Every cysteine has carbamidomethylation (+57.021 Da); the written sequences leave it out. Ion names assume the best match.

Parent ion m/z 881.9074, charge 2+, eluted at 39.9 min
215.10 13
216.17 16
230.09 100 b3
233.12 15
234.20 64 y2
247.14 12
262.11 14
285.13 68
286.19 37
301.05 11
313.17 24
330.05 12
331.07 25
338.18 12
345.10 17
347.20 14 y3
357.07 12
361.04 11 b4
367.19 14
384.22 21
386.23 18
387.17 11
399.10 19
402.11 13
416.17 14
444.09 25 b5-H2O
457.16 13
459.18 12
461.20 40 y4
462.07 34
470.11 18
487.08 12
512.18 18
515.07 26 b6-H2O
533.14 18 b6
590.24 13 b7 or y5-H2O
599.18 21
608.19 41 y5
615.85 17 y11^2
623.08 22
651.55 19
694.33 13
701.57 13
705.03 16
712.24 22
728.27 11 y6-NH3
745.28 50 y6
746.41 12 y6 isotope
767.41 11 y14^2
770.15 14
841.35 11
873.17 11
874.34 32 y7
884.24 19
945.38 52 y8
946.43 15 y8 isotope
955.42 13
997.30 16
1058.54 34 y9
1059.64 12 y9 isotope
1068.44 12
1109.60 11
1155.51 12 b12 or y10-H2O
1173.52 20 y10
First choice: GGDMTAGDIAEHFNISK
Confidence: 0.99
Competing matches: nothing close
Theoretical neutral mass: 1761.7992 Da
Matched intensity: 46%
Bond coverage: 12 of 16
Source protein: Transcriptional repressor SdpR (sdpR, O32242)
Location: 22-38
Organism: Bacillus subtilis
Precursor neutral mass: 1761.800 Da
Order not shown by the fragments: G1-D3, T5-A6, S16-K17

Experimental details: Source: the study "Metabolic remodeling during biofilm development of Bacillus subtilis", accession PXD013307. The sample analysed here came from Bacillus subtilis subsp. subtilis NCIB 3610 = ATCC 6051 = DSM 10. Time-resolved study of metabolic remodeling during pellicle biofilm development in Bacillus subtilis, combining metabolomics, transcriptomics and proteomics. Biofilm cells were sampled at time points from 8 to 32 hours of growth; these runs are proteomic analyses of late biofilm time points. Recorded for this sample: strain: NCIB 3610; material: pellicle biofilm cells; time: 28 h. The digestion used trypsin. The fragments were produced by HCD. The fragment scans are low resolution (about ±0.5 m/z).